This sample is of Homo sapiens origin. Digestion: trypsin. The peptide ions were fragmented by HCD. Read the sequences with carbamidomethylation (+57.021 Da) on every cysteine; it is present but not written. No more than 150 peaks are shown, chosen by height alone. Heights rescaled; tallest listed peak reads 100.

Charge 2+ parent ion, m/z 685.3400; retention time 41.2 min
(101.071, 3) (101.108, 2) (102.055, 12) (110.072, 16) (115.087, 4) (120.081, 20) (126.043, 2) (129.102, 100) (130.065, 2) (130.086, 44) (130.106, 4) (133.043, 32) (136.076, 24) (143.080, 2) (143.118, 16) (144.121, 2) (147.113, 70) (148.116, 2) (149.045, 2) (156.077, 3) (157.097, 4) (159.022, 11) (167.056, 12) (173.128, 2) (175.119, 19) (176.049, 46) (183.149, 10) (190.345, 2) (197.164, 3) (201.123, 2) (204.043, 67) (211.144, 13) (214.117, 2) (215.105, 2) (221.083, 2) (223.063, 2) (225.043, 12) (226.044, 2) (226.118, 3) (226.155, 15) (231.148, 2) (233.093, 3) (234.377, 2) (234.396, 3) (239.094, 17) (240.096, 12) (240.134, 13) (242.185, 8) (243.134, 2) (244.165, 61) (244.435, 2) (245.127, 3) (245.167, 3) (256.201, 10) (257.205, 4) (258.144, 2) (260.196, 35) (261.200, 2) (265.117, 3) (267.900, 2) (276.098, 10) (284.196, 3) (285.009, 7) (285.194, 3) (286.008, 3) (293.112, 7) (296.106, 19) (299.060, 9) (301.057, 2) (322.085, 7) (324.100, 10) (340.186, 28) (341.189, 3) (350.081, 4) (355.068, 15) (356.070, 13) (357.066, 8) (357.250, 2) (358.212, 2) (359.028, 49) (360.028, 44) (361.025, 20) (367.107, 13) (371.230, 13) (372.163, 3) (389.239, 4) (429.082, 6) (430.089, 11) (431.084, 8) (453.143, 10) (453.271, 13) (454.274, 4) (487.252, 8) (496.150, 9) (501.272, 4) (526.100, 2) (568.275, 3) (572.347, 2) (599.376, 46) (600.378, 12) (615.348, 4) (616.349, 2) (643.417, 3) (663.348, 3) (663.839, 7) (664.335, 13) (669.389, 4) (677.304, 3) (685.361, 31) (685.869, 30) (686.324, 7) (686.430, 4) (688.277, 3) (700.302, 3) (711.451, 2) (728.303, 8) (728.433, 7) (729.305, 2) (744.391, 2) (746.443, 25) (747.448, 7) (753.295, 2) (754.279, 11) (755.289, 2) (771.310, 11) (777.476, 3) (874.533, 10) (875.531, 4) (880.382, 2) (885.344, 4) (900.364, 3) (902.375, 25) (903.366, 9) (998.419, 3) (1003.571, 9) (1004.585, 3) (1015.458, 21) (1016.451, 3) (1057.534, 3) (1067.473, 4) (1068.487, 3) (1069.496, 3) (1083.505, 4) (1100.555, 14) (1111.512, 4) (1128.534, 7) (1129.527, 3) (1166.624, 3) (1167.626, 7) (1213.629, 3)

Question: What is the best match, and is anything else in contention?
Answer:
1. (carb)-CYEKFPLELK - 90%

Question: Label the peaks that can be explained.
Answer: imm. K 101.108, imm. E 102.055, imm. F 120.081, y(1)-18 129.102, y(1)-17 130.086, y(1)-18+i 130.106, imm. C(cam) 133.043, imm. Y 136.076, y(1) 147.113, y(1)+i 148.116, a(1) 176.049, b(1) 204.043, y(2)-18 242.185, y(2) 260.196, y(2)+i 261.200, int(PLE) 340.186, int(PLE)+i 341.189, int(FPL) 358.212, b(2) 367.107, y(3)-18 371.230, y(3) 389.239, int(PLEL) 453.271, int(PLEL)+i 454.274, int(FPLE) 487.252, b(3) 496.150, int(YEKF) 568.275, y(5) 599.376, y(5)+i 600.378, y(6)-18 728.433, y(6) 746.443, y(6)+i 747.448, b(5)-18 753.295, b(5)-17 754.279, b(5)-17+i 755.289, b(5) 771.310, y(7) 874.533, y(7)+i 875.531, y(8) 1003.571

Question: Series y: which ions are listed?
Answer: y1, y2, y3, y5, y6, y7 and y8.